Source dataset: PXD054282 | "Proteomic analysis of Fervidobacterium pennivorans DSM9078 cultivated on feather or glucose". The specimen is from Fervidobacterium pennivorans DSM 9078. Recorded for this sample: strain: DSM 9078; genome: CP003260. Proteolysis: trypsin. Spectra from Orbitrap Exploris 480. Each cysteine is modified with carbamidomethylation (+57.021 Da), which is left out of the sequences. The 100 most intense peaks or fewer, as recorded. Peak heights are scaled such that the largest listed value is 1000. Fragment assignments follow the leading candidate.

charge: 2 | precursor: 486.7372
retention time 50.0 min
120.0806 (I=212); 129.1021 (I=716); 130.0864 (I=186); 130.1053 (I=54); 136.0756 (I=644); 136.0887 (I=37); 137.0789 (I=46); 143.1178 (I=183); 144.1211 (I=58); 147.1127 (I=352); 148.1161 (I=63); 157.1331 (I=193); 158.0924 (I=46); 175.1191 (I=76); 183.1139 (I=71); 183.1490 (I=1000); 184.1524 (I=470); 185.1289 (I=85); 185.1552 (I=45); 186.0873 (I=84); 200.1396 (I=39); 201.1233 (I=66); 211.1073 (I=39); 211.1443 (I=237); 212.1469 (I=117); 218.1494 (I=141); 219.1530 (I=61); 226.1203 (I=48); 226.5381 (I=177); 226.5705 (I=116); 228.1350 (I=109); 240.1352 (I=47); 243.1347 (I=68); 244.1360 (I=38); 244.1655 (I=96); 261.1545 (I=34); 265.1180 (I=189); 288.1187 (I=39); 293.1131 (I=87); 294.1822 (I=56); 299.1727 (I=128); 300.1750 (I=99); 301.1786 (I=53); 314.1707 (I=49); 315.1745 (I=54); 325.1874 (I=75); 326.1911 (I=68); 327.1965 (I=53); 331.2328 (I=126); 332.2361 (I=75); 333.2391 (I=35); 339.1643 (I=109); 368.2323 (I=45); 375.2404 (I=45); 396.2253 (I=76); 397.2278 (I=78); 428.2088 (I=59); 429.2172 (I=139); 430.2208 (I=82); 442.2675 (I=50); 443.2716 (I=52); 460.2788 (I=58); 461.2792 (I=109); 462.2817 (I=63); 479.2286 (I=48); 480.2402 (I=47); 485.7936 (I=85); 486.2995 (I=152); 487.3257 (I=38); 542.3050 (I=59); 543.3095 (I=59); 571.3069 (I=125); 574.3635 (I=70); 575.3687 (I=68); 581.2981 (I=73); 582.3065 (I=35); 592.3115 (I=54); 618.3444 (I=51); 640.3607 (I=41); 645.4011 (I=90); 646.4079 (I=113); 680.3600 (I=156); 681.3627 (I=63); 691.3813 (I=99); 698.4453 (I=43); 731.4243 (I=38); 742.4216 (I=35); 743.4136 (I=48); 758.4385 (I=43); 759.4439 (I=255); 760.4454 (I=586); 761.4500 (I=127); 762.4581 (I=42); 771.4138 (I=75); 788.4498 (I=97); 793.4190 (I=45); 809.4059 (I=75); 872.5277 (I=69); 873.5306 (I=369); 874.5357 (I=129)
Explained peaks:
147.1127 → y1
294.1822 → y2
480.2402 → y4
581.2981 → y5
680.3600 → y6
809.4059 → y7
293.1131 → b2
129.1021 → y1-H2O
130.0864 → y1-NH3
265.1180 → a2
288.1187 → TDA internal
120.0806 → F immonium
136.0756 → Y immonium
130.1053 → y1-H2O isotope
137.0789 → Y immonium isotope
148.1161 → y1 isotope
582.3065 → y5 isotope
681.3627 → y6 isotope
Candidate sequences:
1. YEVTDAFK - 0.95
Theoretical neutral mass: 971.4600 Da; Share of listed intensity explained: 26%; Cleavages seen: 6 of 7; Taxon: Fervidobacterium pennivorans; Neutral mass: 971.460 Da; Peptide ends: one end was not made by the enzyme; Stretches of unproven order: D5-A6